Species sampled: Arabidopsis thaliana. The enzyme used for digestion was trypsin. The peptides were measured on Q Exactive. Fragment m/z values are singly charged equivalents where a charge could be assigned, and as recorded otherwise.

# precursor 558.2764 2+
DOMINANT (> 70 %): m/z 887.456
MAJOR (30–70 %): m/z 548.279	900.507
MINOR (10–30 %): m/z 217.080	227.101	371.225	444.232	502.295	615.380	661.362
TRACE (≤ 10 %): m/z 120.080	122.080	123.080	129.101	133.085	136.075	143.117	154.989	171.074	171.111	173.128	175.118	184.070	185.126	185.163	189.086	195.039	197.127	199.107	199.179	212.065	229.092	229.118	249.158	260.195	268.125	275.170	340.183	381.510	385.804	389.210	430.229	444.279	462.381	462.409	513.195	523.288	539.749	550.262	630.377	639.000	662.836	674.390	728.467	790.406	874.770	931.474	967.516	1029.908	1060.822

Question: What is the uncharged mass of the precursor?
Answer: With 1.00728 as the proton mass, (m/z − 1.00728) × 2 = 1114.538 Da.

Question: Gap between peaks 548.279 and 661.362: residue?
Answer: The interval measures 113.083 and matches leucine or isoleucine (L/I), residue mass 113.084.

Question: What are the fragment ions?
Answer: 887.456 -> y7; 548.279 -> y4; 661.362 -> y5; 444.232 -> y7 2+; 227.101 -> int. PE; 175.118 -> y1; 229.092 -> b2; 212.065 -> b2-NH3; 790.406 -> y6; 550.262 -> b5-H2O; 120.080 -> F immonium; 340.183 -> int. PEI; 199.107 -> int. PE-CO

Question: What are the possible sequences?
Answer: {"NNPEIPFER": "near certain, 99%"}

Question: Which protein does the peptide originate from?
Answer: Calcium-dependent lipid-binding family protein (At1g48090, A0A1P8AMQ1), residues 325 to 333 (not unique: other genes encoding it, 5).

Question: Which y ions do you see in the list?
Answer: y1, y4, y5, y6 and y7.

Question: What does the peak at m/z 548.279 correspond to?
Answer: m/z 548.279: y4, the last 4 residues (PFER), charge 1+.